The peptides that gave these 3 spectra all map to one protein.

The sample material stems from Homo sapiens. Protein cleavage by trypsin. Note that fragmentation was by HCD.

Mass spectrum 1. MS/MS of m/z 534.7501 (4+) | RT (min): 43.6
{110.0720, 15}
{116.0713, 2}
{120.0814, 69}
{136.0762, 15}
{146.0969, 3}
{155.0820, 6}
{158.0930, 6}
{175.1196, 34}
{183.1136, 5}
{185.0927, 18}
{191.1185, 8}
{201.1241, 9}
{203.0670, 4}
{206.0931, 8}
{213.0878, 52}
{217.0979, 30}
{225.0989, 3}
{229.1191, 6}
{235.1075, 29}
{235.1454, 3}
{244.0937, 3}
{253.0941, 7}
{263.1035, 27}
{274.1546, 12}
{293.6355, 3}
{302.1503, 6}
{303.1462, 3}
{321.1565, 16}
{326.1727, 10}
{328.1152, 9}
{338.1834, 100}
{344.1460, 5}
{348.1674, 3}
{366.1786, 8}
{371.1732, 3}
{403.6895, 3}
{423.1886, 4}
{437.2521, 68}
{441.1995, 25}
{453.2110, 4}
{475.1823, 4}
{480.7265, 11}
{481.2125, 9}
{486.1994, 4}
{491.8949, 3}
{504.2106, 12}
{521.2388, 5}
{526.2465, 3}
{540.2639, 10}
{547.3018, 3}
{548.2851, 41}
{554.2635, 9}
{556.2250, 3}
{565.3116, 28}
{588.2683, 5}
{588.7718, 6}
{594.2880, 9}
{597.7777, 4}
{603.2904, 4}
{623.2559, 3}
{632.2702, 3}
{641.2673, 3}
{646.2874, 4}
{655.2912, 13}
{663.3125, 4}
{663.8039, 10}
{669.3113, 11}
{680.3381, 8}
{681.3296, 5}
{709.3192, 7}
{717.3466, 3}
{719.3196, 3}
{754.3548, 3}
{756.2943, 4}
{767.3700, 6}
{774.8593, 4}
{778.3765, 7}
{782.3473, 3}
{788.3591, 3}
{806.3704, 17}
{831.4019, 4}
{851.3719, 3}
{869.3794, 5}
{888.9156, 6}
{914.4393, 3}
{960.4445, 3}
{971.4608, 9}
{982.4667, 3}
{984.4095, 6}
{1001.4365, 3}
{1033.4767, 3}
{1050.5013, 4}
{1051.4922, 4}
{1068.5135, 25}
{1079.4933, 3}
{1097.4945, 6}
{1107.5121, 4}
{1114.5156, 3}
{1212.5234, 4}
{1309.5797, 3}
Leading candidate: FDPDLDLDHPGFSDQVYR
Estimated probability: 0.99
Ions assigned: 175.1196 y1 +R, 338.1834 y2 +Y, 437.2521 y3 +V, 565.3116 y4 +Q, 680.3381 y5 +D, 767.3700 y6 +S, 914.4393 y7 +F, 971.4608 y8 +G, 1068.5135 y9 +P, 603.2904 y10^2+ +H, 717.3466 y12^2+ +LD, 774.8593 y13^2+ +D, 831.4019 y14^2+ +L, 888.9156 y15^2+ +D, 263.1035 b2 +FD, 475.1823 b4 +PD, 588.2683 b5 +L, 158.0930 y1-NH3, 321.1565 y2-NH3, 547.3018 y4-H2O, 548.2851 y4-NH3, 663.3125 y5-NH3, 1050.5013 y9-H2O, 1051.4922 y9-NH3, 526.2465 y9-NH3^2+, 594.2880 y10-H2O^2+, 235.1075 a2, 155.0820 int PG, 185.0927 int DP-CO, 201.1241 int DL-CO, 203.0670 int SD, 213.0878 int DP, 225.0989 int DH-CO, 229.1191 int DL, 244.0937 int DQ, 253.0941 int DH, 302.1503 int PGF, 326.1727 int PDL, 328.1152 int DPD, 344.1460 int DLD, 366.1786 int LDH, 441.1995 int DPDL, 504.2106 int PGFSD, 632.2702 int PGFSDQ, 669.3113 int PDLDLD, 110.0720 imm. H, 120.0814 imm. F, 136.0762 imm. Y

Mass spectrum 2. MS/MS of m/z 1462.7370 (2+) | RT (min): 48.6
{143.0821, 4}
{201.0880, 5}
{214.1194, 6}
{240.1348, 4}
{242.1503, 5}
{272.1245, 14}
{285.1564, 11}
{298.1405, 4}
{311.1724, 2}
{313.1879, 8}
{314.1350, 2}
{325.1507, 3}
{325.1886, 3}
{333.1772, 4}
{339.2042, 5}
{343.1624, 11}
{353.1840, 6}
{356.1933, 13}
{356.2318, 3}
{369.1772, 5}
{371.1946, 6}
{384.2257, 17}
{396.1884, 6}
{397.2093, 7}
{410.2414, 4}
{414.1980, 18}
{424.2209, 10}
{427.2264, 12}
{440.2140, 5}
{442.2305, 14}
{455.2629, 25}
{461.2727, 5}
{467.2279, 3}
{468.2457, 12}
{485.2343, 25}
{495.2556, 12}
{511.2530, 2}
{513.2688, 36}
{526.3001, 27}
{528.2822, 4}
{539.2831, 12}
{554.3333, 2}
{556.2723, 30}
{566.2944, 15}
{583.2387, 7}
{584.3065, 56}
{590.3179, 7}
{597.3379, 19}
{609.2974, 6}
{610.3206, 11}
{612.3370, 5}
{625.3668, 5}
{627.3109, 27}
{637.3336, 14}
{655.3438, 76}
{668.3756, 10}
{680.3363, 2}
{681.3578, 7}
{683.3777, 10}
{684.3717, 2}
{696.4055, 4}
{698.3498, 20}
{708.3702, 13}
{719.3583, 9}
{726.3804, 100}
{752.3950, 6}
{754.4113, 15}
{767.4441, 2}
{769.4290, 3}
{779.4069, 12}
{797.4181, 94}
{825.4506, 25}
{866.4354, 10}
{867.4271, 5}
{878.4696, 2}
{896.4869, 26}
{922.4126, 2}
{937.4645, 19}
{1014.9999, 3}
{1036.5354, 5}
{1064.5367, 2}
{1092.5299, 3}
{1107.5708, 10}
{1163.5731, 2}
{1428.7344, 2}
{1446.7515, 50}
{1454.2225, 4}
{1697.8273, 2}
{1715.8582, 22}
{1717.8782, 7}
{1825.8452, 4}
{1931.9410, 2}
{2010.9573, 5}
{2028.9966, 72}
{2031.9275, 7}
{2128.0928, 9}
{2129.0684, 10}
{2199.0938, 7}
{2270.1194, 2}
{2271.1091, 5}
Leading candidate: EAAVAAAAAAVPSEPGDPLEAVAFEEKEGK
Estimated probability: 0.99
Ions assigned: 333.1772 y3 +EGK, 461.2727 y4 +K, 590.3179 y5 +E, 719.3583 y6 +E, 866.4354 y7 +F, 937.4645 y8 +A, 1036.5354 y9 +V, 1107.5708 y10 +A, 1446.7515 y13 +PLE, 1715.8582 y16 +PGD, 1931.9410 y18 +SE, 2028.9966 y19 +P, 1014.9999 y19^2+, 1064.5367 y20^2+ +V, 2199.0938 y21 +A, 2270.1194 y22 +A, 201.0880 b2 +EA, 272.1245 b3 +A, 371.1946 b4 +V, 442.2305 b5 +A, 513.2688 b6 +A, 584.3065 b7 +A, 655.3438 b8 +A, 726.3804 b9 +A, 797.4181 b10 +A, 896.4869 b11 +V, 1428.7344 y13-H2O, 1697.8273 y16-H2O, 2010.9573 y19-H2O, 353.1840 b4-H2O, 424.2209 b5-H2O, 495.2556 b6-H2O, 566.2944 b7-H2O, 637.3336 b8-H2O, 708.3702 b9-H2O, 779.4069 b10-H2O, 878.4696 b11-H2O, 769.4290 a10, 1454.2225 p-NH3^2+, 143.0821 int AA, 214.1194 int AAA, 242.1503 int AAV, 285.1564 int AAAA, 313.1879 int AAVA, 314.1350 int PSE, 339.2042 int AAVP, 583.2387 int PSEPGD, 2271.1091 y22 13C

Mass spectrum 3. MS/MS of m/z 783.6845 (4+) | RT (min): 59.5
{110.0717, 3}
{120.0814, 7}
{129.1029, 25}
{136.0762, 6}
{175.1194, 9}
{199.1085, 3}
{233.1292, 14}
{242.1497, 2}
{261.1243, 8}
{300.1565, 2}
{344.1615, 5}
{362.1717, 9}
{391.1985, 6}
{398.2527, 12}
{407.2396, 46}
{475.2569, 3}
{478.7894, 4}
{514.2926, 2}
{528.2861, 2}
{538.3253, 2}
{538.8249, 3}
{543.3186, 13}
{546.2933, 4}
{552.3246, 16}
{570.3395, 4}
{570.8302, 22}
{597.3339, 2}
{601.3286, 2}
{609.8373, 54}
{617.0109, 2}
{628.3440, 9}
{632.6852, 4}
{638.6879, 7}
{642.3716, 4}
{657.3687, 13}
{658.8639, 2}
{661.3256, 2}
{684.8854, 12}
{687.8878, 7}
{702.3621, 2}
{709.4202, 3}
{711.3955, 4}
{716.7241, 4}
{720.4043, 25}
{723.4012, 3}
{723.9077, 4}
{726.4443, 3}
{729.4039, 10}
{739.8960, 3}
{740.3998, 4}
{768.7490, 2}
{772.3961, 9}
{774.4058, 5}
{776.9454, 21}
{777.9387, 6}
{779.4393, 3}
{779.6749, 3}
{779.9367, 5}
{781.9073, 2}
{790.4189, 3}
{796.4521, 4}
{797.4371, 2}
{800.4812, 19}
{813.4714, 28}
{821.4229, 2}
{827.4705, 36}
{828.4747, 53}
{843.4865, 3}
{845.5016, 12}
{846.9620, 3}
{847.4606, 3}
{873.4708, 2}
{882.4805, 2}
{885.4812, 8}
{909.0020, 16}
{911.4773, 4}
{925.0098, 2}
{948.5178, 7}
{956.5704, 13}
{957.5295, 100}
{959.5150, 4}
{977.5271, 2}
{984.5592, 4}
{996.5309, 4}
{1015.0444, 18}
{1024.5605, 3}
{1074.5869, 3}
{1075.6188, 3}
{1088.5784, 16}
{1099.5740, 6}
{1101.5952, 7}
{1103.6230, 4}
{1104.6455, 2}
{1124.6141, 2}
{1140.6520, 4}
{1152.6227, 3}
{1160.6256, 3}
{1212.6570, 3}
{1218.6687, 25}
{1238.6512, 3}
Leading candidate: IQRPFSVKFDPYTLAIDVLDSPQAVRR
Estimated probability: 0.99
Ions assigned: 175.1194 y1 +R, 726.4443 y6, 813.4714 y7 +S, 407.2396 y7^2+, 1140.6520 y10 +VLD, 570.8302 y10^2+, 628.3440 y11^2+ +D, 684.8854 y12^2+ +I, 720.4043 y13^2+ +A, 776.9454 y14^2+ +L, 827.4705 y15^2+ +T, 909.0020 y16^2+ +Y, 957.5295 y17^2+ +P, 638.6879 y17^3+, 1015.0444 y18^2+ +D, 1088.5784 y19^2+ +F, 1152.6227 y20^2+ +K, 768.7490 y20^3+, 723.4012 y25^4+, 242.1497 b2 +IQ, 398.2527 b3 +R, 642.3716 b5 +PF, 729.4039 b6 +S, 828.4747 b7 +V, 956.5704 b8 +K, 478.7894 b8^2+, 552.3246 b9^2+ +F, 1218.6687 b10 +D, 609.8373 b10^2+, 739.8960 b12^2+ +PY, 790.4189 b13^2+ +T, 846.9620 b14^2+ +L, 882.4805 b15^2+ +A, 996.5309 b17^2+ +ID, 796.4521 y7-NH3, 911.4773 y8-NH3, 1024.5605 y9-NH3, 1238.6512 y11-NH3, 948.5178 y17-H2O^2+, 711.3955 b6-H2O, 543.3186 b9-H2O^2+, 601.3286 b10-NH3^2+, 781.9073 b13-NH3^2+, 873.4708 b15-H2O^2+, 800.4812 a7, 233.1292 int PY-CO, 261.1243 int PY, 300.1565 int AID, 344.1615 int PYT-H2O, 362.1717 int PYT, 391.1985 int KFD, 475.2569 int PYTL, 546.2933 int PYTLA, 120.0814 imm. F, 136.0762 imm. Y, 740.3998 b12^2+ 13C, 847.4606 b14^2+ 13C

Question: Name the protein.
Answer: Tyrosine 3-monooxygenase (TH, P07101).

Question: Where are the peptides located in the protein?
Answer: EAAVAAAAAAVPSEPGDPLEAVAFEEKEGK (81-110), FDPDLDLDHPGFSDQVYR (214-231), IQRPFSVKFDPYTLAIDVLDSPQAVRR (482-508).

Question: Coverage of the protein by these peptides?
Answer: 75 of the 528 residues, or 14%.